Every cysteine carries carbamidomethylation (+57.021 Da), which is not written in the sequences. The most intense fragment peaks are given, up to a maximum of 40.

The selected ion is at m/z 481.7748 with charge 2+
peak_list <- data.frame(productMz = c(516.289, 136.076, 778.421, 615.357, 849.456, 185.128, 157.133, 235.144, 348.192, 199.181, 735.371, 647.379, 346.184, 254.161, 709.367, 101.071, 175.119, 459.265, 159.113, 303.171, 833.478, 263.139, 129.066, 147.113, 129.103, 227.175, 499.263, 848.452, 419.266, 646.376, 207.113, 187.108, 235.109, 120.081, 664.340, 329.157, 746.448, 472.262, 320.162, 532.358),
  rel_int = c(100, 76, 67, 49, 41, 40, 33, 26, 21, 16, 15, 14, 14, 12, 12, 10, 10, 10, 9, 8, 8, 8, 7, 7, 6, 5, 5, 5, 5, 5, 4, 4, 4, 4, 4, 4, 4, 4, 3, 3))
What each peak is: y1 = 175.119, y3 = 346.184, y4 = 459.265, y5 = 516.289, y6 = 615.357, y7 = 778.421, y8 = 849.456, b2 = 185.128, b3 = 348.192, y3-17 = 329.157, y5-17 = 499.263, a2 = 157.133, int AY-28 = 207.113, int AY = 235.109, int YV-28 = 235.144, int YV = 263.139, int YVG = 320.162, Y immonium = 136.076
Suggested sequence: IAYVGIGNR
Confidence: confident, 99%
PTMs: none | Explained intensity: 76% | Cleavages seen: 7 of 8 | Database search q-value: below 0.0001 | Stretches of unproven order: G7-N8

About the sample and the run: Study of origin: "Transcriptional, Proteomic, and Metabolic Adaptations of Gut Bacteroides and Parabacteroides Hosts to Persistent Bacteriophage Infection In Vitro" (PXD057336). Digestion of the proteins employed trypsin. Tandem mass spectra were obtained on Orbitrap Exploris 480 by means of HCD fragmentation.